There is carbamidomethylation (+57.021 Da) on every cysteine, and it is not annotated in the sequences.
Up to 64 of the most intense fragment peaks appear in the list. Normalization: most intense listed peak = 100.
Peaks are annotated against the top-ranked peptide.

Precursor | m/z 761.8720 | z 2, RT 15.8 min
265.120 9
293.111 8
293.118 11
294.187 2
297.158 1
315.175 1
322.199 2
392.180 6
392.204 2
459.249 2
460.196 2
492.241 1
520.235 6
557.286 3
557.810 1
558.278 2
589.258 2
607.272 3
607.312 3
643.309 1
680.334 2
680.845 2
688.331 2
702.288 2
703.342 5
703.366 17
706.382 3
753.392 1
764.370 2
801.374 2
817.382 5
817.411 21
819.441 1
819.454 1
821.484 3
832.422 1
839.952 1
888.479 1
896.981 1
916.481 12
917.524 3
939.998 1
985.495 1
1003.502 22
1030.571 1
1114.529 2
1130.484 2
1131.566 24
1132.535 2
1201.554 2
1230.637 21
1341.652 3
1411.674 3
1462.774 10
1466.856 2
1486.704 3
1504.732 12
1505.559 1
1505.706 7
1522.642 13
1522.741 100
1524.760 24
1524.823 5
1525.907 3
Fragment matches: 459.249 -> y3+ | 703.366 -> y5+ | 817.411 -> y6+ | 916.481 -> y7+ | 1003.502 -> y8+ | 1131.566 -> y9+ | 1230.637 -> y10+ | 680.334 -> y11++ | 293.111 -> b2+ | 392.180 -> b3+ | 520.235 -> b4+ | 607.272 -> b5+ | 1201.554 -> b10+ | 985.495 -> y8-H2O+ | 1114.529 -> y9-NH3+ | 557.286 -> y9-H2O++ | 607.312 -> y10-NH3++ | 1341.652 -> y11-H2O+ | 589.258 -> b5-H2O+ | 688.331 -> b6-H2O+ | 265.120 -> a2+ | 492.241 -> a4+ | 1522.741 -> p+
Assignment: YEVQSVNPFHFR 99%
Mods: none
Formula: C71H99N19O19
Precursor error: -4.6 ppm
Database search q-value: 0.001
Neutral mass: 1521.729 Da
Termini: one end was not made by the enzyme

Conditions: Enzyme used for proteolysis: trypsin. Mass spectrometer autoflex, fragmentation CID.